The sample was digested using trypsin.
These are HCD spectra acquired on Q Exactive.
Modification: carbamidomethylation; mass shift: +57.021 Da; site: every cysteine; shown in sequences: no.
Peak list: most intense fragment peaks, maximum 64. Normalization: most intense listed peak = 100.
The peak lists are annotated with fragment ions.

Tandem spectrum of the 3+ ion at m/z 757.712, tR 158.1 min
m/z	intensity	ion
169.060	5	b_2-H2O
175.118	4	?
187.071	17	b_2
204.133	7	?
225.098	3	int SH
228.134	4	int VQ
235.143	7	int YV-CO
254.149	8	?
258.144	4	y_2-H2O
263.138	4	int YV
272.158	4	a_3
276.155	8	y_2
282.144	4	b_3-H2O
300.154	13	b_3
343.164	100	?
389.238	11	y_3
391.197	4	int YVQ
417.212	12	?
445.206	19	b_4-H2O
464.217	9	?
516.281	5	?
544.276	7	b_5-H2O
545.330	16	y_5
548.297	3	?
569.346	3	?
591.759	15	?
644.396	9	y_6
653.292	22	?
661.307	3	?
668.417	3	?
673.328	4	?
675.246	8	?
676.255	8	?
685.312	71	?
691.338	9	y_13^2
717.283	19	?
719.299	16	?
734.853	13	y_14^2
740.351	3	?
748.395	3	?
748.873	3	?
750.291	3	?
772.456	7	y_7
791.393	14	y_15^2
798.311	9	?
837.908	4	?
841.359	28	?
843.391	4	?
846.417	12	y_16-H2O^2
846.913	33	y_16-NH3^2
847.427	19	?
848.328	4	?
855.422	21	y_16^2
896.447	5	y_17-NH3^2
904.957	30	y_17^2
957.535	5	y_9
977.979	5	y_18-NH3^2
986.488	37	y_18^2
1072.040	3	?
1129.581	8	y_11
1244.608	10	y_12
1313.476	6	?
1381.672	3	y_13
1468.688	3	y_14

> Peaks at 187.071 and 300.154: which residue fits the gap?
The gap is 113.083, which matches leucine or isoleucine (L/I), residue mass 113.084.

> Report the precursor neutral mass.
Neutral mass = 3 × (m/z − 1.00728) = 2270.114 Da.

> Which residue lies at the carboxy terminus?
Lysine (K).

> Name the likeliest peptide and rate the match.
EGIYVQLSHN[Deamidated]GDGQQVGVIEK
Chance of being right: 99%
Could also be: none found